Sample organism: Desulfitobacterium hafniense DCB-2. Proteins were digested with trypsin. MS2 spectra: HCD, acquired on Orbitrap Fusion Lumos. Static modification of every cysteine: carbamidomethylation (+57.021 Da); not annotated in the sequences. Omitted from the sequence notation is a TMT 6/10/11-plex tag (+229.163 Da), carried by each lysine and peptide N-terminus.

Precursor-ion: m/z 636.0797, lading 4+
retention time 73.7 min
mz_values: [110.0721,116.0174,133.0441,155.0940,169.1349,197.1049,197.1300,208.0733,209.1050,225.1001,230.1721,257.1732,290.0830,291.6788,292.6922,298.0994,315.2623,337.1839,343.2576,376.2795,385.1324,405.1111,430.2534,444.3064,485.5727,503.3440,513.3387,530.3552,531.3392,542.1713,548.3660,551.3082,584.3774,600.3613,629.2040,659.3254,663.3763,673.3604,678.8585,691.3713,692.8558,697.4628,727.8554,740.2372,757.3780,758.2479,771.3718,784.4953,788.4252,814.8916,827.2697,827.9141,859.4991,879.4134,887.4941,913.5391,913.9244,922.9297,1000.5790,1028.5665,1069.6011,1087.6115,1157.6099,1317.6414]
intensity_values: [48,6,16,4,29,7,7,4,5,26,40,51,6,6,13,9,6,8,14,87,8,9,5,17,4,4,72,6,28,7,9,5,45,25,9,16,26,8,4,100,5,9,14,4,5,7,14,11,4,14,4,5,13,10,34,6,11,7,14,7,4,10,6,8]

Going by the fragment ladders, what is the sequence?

Given a precursor m/z of 636.0797 and a charge of 4+, the neutral mass equals 2540.290 Da.

y-ion series, C-terminus onward, starting at 19.018 (water plus a proton):
y1 376.2795: +357.2617 = K(+229.16)
y2 513.3387: +137.0592 = H
y3 584.3774: +71.0387 = A
y4 697.4628: +113.0854 = L/I
y5 784.4953: +87.0325 = S
y6 913.5391: +129.0438 = E
y7 1028.5665: +115.0274 = D
y8 1157.6099: +129.0434 = E
y9 1317.6414: +160.0315 = C(+57.02)
Last y ion to MH+: 1223.66 = unidentified residues

b series (read from the N-terminus; start 1.007, a proton):
b1 343.2576: +342.2503 = L/I with the terminal +229.16
b2 444.3064: +101.0488 = T
b3 531.3392: +87.0328 = S
b4 691.3713: +160.0321 = C(+57.02)
b5 788.4252: +97.0539 = P
b6 887.4941: +99.0689 = V
b7 1000.5790: +113.0849 = L/I
b8 1087.6115: +87.0325 = S

The complement of y 1317.6414 lies 137.05 from b 1087.6115: H

The match is LTSCPVISHCEDESLAHK (calculated mass 2540.277 Da). The ladders do not distinguish L from I.

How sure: confident
Assignments:
- 110.0721: imm H
- 133.0441: imm C(cam)
- 169.1349: int PV-CO
- 197.1049: int SH-CO
- 197.1300: int PV
- 209.1050: int AH
- 225.1001: int SH
- 230.1721: cleaved tag
- 257.1732: y2^2
- 290.0830: int CE
- 292.6922: y3^2
- 298.0994: int HC
- 315.2623: a1
- 343.2576: b1
- 376.2795: y1
- 385.1324: int SHC
- 405.1111: int CED
- 444.3064: b2
- 485.5727: y10^3
- 503.3440: a3
- 513.3387: y2
- 531.3392: b3
- 542.1713: int HCED
- 584.3774: y3
- 659.3254: y9^2
- 663.3763: a4
- 673.3604: b4-H2O
- 691.3713: b4
- 692.8558: b10^2
- 697.4628: y4
- 727.8554: y10^2
- 757.3780: b11^2
- 771.3718: y11^2
- 784.4953: y5
- 788.4252: b5
- 814.8916: b12^2
- 827.9141: y12^2
- 859.4991: a6
- 879.4134: b13^2
- 887.4941: b6
- 913.5391: y6
- 913.9244: b14-H2O^2
- 922.9297: b14^2
- 1000.5790: b7
- 1028.5665: y7
- 1069.6011: b8-H2O
- 1087.6115: b8
- 1157.6099: y8
- 1317.6414: y9